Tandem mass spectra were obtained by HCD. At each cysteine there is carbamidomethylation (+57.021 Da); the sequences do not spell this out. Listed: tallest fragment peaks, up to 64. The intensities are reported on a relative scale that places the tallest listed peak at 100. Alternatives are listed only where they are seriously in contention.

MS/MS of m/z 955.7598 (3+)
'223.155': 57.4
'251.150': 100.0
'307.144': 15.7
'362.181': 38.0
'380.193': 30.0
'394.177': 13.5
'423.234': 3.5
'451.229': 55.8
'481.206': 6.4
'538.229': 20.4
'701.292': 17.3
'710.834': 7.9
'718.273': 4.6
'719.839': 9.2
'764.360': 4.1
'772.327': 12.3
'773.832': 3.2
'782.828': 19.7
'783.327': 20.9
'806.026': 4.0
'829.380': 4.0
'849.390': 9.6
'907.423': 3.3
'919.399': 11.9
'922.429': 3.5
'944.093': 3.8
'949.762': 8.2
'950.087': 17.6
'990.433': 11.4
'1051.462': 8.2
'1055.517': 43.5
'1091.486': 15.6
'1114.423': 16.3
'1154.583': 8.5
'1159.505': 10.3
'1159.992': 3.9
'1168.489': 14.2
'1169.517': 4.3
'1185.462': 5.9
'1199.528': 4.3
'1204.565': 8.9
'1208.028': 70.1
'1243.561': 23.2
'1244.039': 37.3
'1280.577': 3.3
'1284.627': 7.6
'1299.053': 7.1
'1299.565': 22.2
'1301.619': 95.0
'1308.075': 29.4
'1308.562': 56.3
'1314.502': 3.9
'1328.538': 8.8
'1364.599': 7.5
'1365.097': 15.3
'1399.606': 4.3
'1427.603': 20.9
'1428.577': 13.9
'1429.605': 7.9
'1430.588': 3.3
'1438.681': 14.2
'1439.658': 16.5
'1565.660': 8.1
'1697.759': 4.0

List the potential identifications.
HLEAPSEGTMDCVHPLTAFAYGSSCK
ID confidence: 0.99

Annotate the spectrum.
{"a2": 223.155, "b2": 251.150, "y2": 307.144, "b3-H2O": 362.181, "b3": 380.193, "y3": 394.177, "a4": 423.234, "b4": 451.229, "y4": 481.206, "y5": 538.229, "y6": 701.292, "y13-H2O²⁺": 710.834, "y13²⁺": 719.839, "b7": 764.360, "y7": 772.327, "b14-H2O²⁺": 773.832, "b14²⁺": 782.828, "b14²⁺ M+1": 783.327, "y15²⁺": 849.390, "y8": 919.399, "b9": 922.429, "p-H2O³⁺": 949.762, "p-NH3³⁺": 950.087, "y9": 990.433, "y19²⁺": 1051.462, "y10": 1091.486, "y21²⁺": 1159.505, "b11": 1168.489, "y22-NH3²⁺": 1199.528, "y11": 1204.565, "y22²⁺": 1208.028, "y23²⁺": 1243.561, "y24-H2O²⁺": 1299.053, "y24-NH3²⁺": 1299.565, "y12": 1301.619, "y24²⁺": 1308.075, "b12": 1328.538, "y25²⁺": 1364.599, "y25²⁺ M+1": 1365.097, "a13": 1399.606, "b13": 1427.603, "y13": 1438.681, "y15": 1697.759}

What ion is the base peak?
You are looking at b2 at m/z 251.150, which corresponds to the first 2 residues (HL), charge 1+.

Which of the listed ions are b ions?
b2, b3, b4, b7, b9, b11, b12, b13 and b14.

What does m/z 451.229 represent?
The peak at m/z 451.229 is b4: the first 4 residues (HLEA), charge 1+.

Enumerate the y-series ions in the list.
y2, y3, y4, y5, y6, y7, y8, y9, y10, y11, y12, y13, y15, y19, y21, y22, y23, y24 and y25.